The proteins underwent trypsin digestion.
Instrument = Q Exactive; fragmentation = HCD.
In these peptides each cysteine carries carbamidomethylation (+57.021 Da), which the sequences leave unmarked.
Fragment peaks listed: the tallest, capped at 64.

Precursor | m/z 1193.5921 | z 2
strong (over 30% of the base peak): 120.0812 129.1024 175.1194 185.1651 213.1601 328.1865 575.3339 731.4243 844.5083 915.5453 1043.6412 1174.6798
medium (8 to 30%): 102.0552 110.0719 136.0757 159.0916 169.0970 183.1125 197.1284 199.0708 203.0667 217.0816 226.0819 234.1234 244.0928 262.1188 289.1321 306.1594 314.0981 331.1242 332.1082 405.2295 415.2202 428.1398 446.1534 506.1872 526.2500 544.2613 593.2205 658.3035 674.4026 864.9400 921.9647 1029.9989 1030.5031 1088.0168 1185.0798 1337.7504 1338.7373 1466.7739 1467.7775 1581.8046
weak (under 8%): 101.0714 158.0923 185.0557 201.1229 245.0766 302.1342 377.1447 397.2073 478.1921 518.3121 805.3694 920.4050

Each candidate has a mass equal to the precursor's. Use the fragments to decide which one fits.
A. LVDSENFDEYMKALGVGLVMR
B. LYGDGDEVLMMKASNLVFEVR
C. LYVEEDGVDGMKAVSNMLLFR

Answer: A

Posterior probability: 0.99
Peak identities:
175.1194: y1
306.1594: y2
405.2295: y3
518.3121: y4
575.3339: y5
674.4026: y6
731.4243: y7
844.5083: y8
915.5453: y9
1043.6412: y10
1174.6798: y11
1337.7504: y12
1466.7739: y13
1581.8046: y14
864.9400: y15^2+
921.9647: y16^2+
1029.9989: y18^2+
213.1601: b2
328.1865: b3
415.2202: b4
544.2613: b5
658.3035: b6
805.3694: b7
920.4050: b8
158.0923: y1-17
289.1321: y2-17
397.2073: b4-18
526.2500: b5-18
185.1651: a2
1185.0798: p-17^2+
185.0557: internal DS-18
199.0708: internal SE-18
203.0667: internal DS
217.0816: internal SE
226.0819: internal EN-18
234.1234: internal NF-28
244.0928: internal EN
245.0766: internal DE
262.1188: internal NF
302.1342: internal VDS
314.0981: internal DSE-18
331.1242: internal SEN
332.1082: internal DSE
377.1447: internal NFD
446.1534: internal DSEN
478.1921: internal SENF
506.1872: internal ENFD
102.0552: imm(E)
120.0812: imm(F)
136.0757: imm(Y)
1030.5031: y18^2+ iso1
1467.7775: y13 iso1